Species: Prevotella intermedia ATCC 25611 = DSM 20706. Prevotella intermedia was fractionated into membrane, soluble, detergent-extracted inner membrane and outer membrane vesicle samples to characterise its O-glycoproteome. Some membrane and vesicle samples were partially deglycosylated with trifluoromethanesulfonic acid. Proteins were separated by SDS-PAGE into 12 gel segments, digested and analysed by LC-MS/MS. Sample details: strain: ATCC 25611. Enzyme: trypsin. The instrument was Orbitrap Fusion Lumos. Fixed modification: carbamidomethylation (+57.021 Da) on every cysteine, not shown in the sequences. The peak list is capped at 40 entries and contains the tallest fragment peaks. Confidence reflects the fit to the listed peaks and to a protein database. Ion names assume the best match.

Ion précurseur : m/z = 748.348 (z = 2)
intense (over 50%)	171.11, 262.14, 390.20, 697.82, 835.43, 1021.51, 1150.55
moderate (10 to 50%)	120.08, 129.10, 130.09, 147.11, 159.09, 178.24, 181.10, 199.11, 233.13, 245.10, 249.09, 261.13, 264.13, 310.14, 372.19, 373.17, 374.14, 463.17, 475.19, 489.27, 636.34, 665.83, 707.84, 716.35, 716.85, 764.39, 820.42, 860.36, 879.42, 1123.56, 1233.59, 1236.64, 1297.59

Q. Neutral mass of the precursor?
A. First m/z − 1.00728, then × 2: 1494.681 Da.

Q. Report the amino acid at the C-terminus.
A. K, that is, lysine.

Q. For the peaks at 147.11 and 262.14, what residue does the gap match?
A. The observed gap, 115.03, agrees with the residue mass of aspartate (D), 115.03.

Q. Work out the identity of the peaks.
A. 835.43 -> y_7, 1021.51 -> y_8, 697.82 -> y_11(2+), 1150.55 -> y_9, 390.20 -> y_3, 262.14 -> y_2, 171.11 -> a_2, 489.27 -> y_4, 636.34 -> y_5, 764.39 -> y_6, 373.17 -> y_3-NH3, 245.10 -> internal PM(+15.99), 1233.59 -> y_10-CH4SO, 199.11 -> b_2, 372.19 -> y_3-H2O, 147.11 -> y_1, 665.83 -> y_11-CH4SO(2+), 716.85 -> parent-CH4SO(2+) 13C, 129.10 -> y_1-H2O, 475.19 -> b_4, 374.14 -> internal PM(+15.99)E, 716.35 -> parent-CH4SO(2+), 120.08 -> F immonium, 1297.59 -> y_10, 860.36 -> b_7, 181.10 -> b_2-H2O, 159.09 -> W immonium, 130.09 -> y_1-NH3, 463.17 -> internal M(+15.99)EW

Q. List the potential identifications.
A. TPM(+15.99)EWAQFVQDK (prob. 0.99)

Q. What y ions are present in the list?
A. y1, y2, y3, y4, y5, y6, y7, y8, y9, y10 and y11.

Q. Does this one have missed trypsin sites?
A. The peptide contains none.

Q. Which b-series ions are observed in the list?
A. b2, b4 and b7.

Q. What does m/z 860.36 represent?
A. m/z 860.36 corresponds to b_7, i.e. the first 7 residues (TPMEWAQ), charge 1+.